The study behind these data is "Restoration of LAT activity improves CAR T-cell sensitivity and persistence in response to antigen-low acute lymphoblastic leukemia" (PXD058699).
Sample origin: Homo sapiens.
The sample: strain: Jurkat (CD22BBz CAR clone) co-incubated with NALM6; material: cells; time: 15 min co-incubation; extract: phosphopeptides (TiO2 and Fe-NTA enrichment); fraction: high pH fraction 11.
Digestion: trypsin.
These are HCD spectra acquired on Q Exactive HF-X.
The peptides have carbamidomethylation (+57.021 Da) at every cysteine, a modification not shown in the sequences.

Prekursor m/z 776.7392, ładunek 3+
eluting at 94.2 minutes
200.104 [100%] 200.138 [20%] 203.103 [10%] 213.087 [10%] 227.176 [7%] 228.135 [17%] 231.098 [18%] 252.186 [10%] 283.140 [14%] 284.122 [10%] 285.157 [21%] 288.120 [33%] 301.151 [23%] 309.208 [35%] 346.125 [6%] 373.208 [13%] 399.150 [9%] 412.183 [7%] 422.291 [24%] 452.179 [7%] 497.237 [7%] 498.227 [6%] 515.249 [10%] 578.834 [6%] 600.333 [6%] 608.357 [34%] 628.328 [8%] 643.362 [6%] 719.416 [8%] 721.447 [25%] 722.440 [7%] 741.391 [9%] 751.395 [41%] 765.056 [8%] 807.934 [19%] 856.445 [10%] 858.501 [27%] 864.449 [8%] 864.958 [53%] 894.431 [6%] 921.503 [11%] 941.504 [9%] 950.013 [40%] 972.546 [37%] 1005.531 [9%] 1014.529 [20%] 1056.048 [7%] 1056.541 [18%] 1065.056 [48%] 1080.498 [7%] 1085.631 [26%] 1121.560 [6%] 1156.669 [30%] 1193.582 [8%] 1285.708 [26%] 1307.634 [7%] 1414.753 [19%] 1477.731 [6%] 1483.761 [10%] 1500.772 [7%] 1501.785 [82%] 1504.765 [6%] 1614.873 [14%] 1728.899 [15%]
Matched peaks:
200.10 → b2
203.10 → internal-TE-CO
213.09 → internal-TE-H2O
228.14 → internal-IN
231.10 → internal-TE
252.19 → y2
283.14 → b3-H2O
284.12 → b3-NH3
285.16 → internal-GIN
288.12 → internal-TEG
301.15 → b3
309.21 → y3
346.13 → internal-SEE
412.18 → b4-H2O
422.29 → y4
578.83 → y11^2
608.36 → y6
643.36 → y12^2
721.45 → y7
751.40 → y14^2
807.93 → y15^2
856.45 → y16-NH3^2
858.50 → y8
864.96 → y16^2
921.50 → y17^2
941.50 → y18-NH3^2
950.01 → y18^2
972.55 → y9
1005.53 → y19-H2O^2
1014.53 → y19^2
1056.05 → y20-H2O^2
1056.54 → y20-NH3^2
1065.06 → y20^2
1085.63 → y10
1156.67 → y11
1285.71 → y12
1414.75 → y13
1483.76 → y14-H2O
1501.79 → y14
1614.87 → y15
1728.90 → y16
Best hit: AQTEGINISEEALNHLGEIGTK(+4.03)
Estimated confidence: very strong
Elemental formula: C98H158[2H]4N28O37; Monoisotopic mass: 2327.1907 Da; Precursor mass error: +2.2 ppm; Matched intensity: 84%; Bond coverage: 18 of 21; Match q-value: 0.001; Protein: RuvB-like 1 (RUVBL1, Q9Y265); Protein positions: 379-400; Taxon: Homo sapiens; Observed mass: 2327.196 Da